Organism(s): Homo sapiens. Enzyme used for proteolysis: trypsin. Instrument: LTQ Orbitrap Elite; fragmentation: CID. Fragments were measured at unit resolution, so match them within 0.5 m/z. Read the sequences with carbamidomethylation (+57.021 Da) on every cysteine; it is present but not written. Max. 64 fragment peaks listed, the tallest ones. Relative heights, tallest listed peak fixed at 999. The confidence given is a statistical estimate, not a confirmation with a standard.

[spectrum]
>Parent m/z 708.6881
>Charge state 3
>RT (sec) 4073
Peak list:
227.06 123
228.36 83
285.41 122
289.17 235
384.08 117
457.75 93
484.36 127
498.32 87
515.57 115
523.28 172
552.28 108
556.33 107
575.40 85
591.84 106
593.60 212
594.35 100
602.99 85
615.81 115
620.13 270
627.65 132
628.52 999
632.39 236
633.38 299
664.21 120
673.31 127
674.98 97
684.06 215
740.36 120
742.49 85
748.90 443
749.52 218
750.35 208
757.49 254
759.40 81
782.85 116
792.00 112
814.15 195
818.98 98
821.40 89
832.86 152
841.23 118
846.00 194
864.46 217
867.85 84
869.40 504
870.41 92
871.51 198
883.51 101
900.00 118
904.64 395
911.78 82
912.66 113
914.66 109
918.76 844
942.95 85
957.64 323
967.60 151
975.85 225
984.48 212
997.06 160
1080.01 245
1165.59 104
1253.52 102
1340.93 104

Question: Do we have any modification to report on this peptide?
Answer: Yes; cyclisation to pyroglutamate on the N-terminus.

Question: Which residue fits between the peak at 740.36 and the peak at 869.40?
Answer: For a gap of 129.04, the match is glutamate (E), with residue mass 129.04.

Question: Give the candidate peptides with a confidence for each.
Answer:
  [-17.0265]-QDRDLEEPINFRLPENR: 99%

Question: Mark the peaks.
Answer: 227.06 [b2], 289.17 [y2], 498.32 [b4], 523.28 [y8^2], 628.52 [y5 or y10^2], 740.36 [b6], 748.90 [b12^2], 757.49 [y12^2], 814.15 [y13^2], 869.40 [b7], 870.41 [b7 isotope], 871.51 [y14^2], 918.76 [b15^2], 975.85 [b16^2]

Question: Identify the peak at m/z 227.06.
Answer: At m/z 227.06 the ion is b2, which denotes the first 2 residues (QD), charge 1+.

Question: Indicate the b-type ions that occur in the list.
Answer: b2, b4, b6, b7, b12, b15 and b16.

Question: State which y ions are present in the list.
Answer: y2, y8, y12, y13 and y14.